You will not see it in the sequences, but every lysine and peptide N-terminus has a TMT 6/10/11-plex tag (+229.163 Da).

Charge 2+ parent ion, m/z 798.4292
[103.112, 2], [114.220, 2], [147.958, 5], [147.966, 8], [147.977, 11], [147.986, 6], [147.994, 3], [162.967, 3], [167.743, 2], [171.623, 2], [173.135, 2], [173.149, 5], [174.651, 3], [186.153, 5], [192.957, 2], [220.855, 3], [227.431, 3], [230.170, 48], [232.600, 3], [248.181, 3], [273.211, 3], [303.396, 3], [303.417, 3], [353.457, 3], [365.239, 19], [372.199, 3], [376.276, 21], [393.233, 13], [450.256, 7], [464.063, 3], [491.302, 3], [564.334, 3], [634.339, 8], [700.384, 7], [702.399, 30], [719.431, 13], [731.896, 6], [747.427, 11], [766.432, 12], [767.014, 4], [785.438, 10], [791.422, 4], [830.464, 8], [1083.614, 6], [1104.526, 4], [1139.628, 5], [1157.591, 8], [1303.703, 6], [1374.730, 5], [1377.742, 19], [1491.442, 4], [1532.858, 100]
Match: YGPSLM(+15.99)PGGDK, probability 99%
Chemical formula: C65[13C]8H116N14[15N]2O21S
Calculated mass: 1594.8431 Da
Precursor error: +0.5 ppm
Explained intensity: 44%
Bonds covered: 7 of 10
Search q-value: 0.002
Taxon: Canis lupus
Measured neutral mass: 1594.844 Da
Residues the ladder does not order: P3-S4, P7-G9
Peaks accounted for: 376.28 y1, 491.30 y2, 702.40 y5, 393.23 b1, 450.26 b2, 634.34 b4, 747.43 b5, 785.44 y6-CH4SO, 1139.63 y10-CH4SO, 830.46 b6-CH4SO, 365.24 a1, 719.43 a5, 766.43 precursor-CH4SO++, 230.17 whole tag

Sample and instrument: Taxonomy: Canis lupus familiaris. Recorded for this sample: strain: MDCK-II. Proteolytic enzyme: trypsin. Spectrometer: Orbitrap Fusion Lumos.